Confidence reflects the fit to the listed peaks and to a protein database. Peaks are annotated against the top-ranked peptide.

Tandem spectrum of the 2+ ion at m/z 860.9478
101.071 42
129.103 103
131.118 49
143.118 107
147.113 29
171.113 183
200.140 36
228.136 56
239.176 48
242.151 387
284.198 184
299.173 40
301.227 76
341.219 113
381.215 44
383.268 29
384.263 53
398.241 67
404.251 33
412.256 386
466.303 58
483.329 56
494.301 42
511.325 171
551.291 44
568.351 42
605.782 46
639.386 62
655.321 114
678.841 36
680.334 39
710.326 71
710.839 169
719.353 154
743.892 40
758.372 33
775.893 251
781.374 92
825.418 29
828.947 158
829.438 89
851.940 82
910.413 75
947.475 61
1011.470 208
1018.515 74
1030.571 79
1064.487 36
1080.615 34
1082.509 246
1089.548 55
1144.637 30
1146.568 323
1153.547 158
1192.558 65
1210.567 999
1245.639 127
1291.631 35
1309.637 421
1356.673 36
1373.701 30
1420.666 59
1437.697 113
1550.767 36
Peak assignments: y(1) 147.113, y(3) 404.251, y(4) 551.291, y(5) 680.334, y(6) 781.374, y(7) 910.413, y(8) 1011.470, y(9) 1082.509, y(10) 1153.547, y(11) 1210.567, y(11) 2+ 605.782, y(12) 1309.637, y(12) 2+ 655.321, y(13) 1437.697, y(13) 2+ 719.353, y(14) 1550.767, y(14) 2+ 775.893, y(15) 2+ 825.418, b(2) 171.113, b(3) 284.198, b(4) 412.256, b(5) 511.325, b(6) 568.351, b(7) 639.386, y(1)-H2O 129.103, y(8)-CH4SO 947.475, y(9)-CH4SO 1018.515, y(9)-H2O 1064.487, y(10)-CH4SO 1089.548, y(11)-CH4SO 1146.568, y(11)-H2O 1192.558, y(12)-CH4SO 1245.639, y(12)-H2O 1291.631, y(13)-CH4SO 1373.701, y(13)-NH3 1420.666, y(13)-NH3 2+ 710.839, y(14)-CH4SO 2+ 743.892, b(5)-NH3 494.301, a(2) 143.118, a(4) 384.263, a(5) 483.329, prec-CH4SO 2+ 828.947, prec-H2O 2+ 851.940, int(QV-CO) 200.140, int(QV) 228.136, int(IQ) 242.151, int(VGAA) 299.173, int(VIQ) 341.219, int(IQVG) 398.241, imm Q 101.071
Assignment: AVIQVGAATETEM[Oxidation]KEK
Assignment confidence: 0.99
Modifications: oxidation on M13
Elemental formula: C72H125N19O27S
Share of listed intensity explained: 90%
Bonds covered: 14 of 15
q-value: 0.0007
Peptide ends: one end was not made by the enzyme
Order not shown by the fragments: K14-E15

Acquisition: The biological source of the sample is Desulfofundulus sp. TPOSR. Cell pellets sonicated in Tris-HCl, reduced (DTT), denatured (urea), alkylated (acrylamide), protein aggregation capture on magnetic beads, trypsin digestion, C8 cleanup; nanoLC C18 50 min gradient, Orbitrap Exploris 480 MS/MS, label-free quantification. Recorded for this sample: strain: TPOSR (DSM 110707); genome: GCF_011393055.1; material: cells; treatment: lactate (20 mM) as electron donor; time: mid-exponential phase. Cleaved with trypsin. Instrument used: Orbitrap Exploris 480. Fragmentation used: HCD.